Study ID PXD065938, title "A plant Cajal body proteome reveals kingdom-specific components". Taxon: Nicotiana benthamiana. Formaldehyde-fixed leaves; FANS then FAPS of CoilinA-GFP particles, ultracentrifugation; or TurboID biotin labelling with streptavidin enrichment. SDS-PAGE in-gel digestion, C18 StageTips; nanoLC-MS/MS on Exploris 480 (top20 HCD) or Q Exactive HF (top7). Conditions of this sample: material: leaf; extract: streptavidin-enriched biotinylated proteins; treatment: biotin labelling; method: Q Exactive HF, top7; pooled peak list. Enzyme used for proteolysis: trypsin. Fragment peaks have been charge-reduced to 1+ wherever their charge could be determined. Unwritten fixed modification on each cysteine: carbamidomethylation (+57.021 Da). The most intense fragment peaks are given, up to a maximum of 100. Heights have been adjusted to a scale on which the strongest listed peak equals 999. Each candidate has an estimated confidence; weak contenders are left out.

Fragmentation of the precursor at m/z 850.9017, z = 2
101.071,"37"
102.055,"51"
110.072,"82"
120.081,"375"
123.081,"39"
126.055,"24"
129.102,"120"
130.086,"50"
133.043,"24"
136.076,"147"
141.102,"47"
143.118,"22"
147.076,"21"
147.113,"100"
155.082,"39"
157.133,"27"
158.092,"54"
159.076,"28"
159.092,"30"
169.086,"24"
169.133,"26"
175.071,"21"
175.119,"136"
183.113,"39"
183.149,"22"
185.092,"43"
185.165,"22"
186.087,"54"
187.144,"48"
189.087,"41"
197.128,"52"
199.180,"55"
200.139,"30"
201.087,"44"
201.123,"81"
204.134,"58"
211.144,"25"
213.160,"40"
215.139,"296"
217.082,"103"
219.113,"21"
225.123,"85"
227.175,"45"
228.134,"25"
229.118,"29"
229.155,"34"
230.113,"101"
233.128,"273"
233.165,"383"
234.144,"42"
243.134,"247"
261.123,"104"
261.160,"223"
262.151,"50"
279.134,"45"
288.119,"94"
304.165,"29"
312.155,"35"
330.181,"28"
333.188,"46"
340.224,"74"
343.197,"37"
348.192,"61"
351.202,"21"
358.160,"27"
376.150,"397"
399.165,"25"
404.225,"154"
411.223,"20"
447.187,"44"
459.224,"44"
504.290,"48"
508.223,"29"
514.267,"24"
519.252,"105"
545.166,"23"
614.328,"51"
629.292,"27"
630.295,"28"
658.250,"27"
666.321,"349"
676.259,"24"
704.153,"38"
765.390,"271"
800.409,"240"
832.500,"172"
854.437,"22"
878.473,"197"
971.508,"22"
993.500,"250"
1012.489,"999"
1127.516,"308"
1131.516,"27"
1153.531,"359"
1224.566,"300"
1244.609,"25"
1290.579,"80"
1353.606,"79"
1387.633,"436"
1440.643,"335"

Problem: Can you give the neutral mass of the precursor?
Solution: 1699.789 Da, calculated as (m/z − 1.00728) × 2.

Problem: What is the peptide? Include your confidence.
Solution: FLSEACDLVFDAASR (almost certain, 99%)

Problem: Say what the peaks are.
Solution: [(102.06, "imm(E)"), (120.08, "imm(F)"), (133.04, "imm(C(cam))"), (158.09, "y1-NH3"), (175.12, "y1"), (230.11, "int(AAS)"), (233.17, "a2"), (261.16, "b2"), (262.15, "y2"), (288.12, "int(SEA)"), (330.18, "b3-H2O"), (333.19, "y3"), (348.19, "b3"), (404.23, "y4"), (459.22, "b4-H2O"), (519.25, "y5"), (666.32, "y6"), (765.39, "y7"), (878.47, "y8"), (993.50, "y9"), (1153.53, "y10"), (1224.57, "y11"), (1353.61, "y12"), (1440.64, "y13")]

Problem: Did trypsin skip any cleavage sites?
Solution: None were missed.

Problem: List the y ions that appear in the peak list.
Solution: y1, y2, y3, y4, y5, y6, y7, y8, y9, y10, y11, y12 and y13.

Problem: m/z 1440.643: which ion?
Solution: At m/z 1440.643: y13, corresponding to the last 13 residues (SEACDLVFDAASR), charge 1+.